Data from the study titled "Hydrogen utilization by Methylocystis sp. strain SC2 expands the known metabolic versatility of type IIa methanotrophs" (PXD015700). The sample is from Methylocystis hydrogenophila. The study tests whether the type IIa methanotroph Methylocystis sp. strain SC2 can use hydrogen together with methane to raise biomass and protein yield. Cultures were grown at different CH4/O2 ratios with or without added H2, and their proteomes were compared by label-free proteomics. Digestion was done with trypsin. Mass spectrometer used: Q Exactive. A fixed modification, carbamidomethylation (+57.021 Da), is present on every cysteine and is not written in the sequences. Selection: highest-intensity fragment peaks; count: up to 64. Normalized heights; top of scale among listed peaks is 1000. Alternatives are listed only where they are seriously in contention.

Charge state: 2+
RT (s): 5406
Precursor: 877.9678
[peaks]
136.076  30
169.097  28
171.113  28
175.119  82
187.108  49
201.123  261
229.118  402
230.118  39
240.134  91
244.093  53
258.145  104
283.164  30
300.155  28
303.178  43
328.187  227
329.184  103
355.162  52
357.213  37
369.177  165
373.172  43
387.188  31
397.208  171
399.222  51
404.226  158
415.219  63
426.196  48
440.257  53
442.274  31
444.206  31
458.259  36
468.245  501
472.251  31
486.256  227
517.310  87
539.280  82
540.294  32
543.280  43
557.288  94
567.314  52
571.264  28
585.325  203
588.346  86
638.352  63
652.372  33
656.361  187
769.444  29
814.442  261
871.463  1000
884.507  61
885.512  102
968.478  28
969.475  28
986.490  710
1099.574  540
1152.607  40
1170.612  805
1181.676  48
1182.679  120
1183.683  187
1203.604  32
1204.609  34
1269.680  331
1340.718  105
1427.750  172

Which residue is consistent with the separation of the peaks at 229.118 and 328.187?
The spacing of 99.069 matches valine (V), whose residue mass is 99.068.

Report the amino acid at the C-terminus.
R, arginine.

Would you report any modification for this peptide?
No modification to report.

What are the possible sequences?
1. DIVSAVALDGPEALTQR 0.99

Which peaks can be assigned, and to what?
169.10 [internal-VS-18]; 171.11 [internal-AV]; 175.12 [y1]; 187.11 [internal-VS]; 201.12 [a2]; 229.12 [b2]; 240.13 [internal-VSA-18]; 258.15 [internal-VSA]; 300.16 [internal-ALD]; 303.18 [y2]; 328.19 [b3]; 329.18 [internal-SAVA]; 355.16 [internal-GPEA]; 357.21 [internal-VSAV]; 397.21 [b4-18]; 399.22 [internal-VALD]; 404.23 [y3]; 415.22 [b4]; 458.26 [a5]; 468.25 [b5-18]; 486.26 [b5]; 517.31 [y4]; 567.31 [b6-18]; 585.33 [b6]; 588.35 [y5]; 638.35 [b7-18]; 656.36 [b7]; 769.44 [b8]; 814.44 [y7]; 871.46 [y8]; 968.48 [y9-18]; 969.48 [y9-18 M+1]; 986.49 [y9]; 1099.57 [y10]; 1152.61 [y11-18]; 1170.61 [y11]; 1269.68 [y12]; 1340.72 [y13]; 1427.75 [y14]